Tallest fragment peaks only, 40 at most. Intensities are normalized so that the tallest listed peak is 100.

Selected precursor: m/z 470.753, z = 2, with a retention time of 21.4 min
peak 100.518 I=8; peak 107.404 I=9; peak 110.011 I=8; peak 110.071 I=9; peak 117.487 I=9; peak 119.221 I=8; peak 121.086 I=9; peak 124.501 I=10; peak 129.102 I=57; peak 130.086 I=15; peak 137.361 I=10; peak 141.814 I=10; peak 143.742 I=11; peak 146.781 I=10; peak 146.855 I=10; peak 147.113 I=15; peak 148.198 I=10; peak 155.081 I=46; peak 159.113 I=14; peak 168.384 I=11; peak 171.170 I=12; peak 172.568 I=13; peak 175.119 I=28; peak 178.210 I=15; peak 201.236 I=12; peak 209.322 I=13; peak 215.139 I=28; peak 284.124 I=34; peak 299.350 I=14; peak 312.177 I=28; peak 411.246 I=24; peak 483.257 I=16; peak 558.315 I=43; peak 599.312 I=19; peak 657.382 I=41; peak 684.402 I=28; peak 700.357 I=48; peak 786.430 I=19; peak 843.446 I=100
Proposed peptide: PGEVFVHR
Conf.: firm
Formula: C43H65N13O11 | Monoisotopic mass: 939.4926 Da | Share of listed intensity explained: 45% | Order taken from the database: none
Identified fragments:
- immonium H, 110.07
- b2, 155.08
- y1, 175.12
- b3, 284.12
- y2, 312.18
- y3, 411.25
- y4, 558.32
- y5, 657.38
- y6, 786.43
- y7, 843.45

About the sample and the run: The sample was taken from Flavobacterium johnsoniae UW101. Recorded for this sample: strain: UW101; extract: SDS-PAGE gel bands, trypsin digest. The protein sample was treated with trypsin for digestion. The instrument used was Orbitrap Fusion Lumos.